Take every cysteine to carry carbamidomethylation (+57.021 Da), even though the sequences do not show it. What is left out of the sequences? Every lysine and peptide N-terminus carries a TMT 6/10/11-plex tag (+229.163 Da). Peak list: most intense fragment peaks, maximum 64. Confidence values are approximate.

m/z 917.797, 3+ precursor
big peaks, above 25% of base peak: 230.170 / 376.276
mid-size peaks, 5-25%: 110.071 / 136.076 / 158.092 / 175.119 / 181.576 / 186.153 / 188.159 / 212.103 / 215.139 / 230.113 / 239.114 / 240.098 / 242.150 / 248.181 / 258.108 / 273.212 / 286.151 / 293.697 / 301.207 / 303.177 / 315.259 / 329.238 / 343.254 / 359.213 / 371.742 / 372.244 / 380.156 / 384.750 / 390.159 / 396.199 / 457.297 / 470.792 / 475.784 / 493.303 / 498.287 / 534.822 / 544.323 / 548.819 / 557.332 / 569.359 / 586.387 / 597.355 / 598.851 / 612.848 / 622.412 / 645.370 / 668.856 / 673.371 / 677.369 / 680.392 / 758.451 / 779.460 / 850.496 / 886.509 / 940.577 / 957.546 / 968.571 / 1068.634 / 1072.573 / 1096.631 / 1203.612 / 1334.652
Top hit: ERVM(+15.99)VATQQEMMDAQLTLQQR [0.90]; alternatively ERVMVATQQEM(+15.99)MDAQLTLQQR [0.10]
Formula: C110[13C]4H196N33[15N]O38S3 | Monoisotopic mass: 2750.3716 Da | Explained intensity: 41% | Cleavages seen: 11 of 20 | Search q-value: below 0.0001 | Protein match: NADH dehydrogenase [ubiquinone] 1 beta subcomplex subunit 7 (Ndufb7, Q9CR61) | Position in protein: 36-56 | Precursor neutral mass: 2750.369 Da | Residues the ladder does not order: R2-E10, L18-Q19
Annotation, taking the likeliest candidate: cleaved tag at 230.170; y8 at 957.546; y1 at 175.119; y5 at 645.370; b3-NH3 at 597.355; y2-NH3 at 286.151; y9 at 1072.573; y10 at 1203.612; y6 at 758.451; a3 at 586.387; b2-NH3 at 498.287; y4 at 544.323; b8-CH4SO at 1096.631; b1 at 359.213; y11 at 1334.652; y7 at 886.509; y1-NH3 at 158.092; y2 at 303.177; b7-CH4SO at 968.571

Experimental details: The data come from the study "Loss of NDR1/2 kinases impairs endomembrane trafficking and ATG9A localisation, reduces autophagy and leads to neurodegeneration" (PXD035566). Organism(s): Mus musculus. Sample details: strain: C57BL/6J background; material: hippocampus; time: postnatal day 20; extract: total proteome (phospho-enrichment flow-through), high-pH reversed-phase fraction; tmt mix: 5 control and 5 Ndr1/2 double knockout hippocampi; fraction: high-pH fraction 4. Enzyme used for proteolysis: trypsin. Data were collected with HCD fragmentation on Orbitrap Eclipse.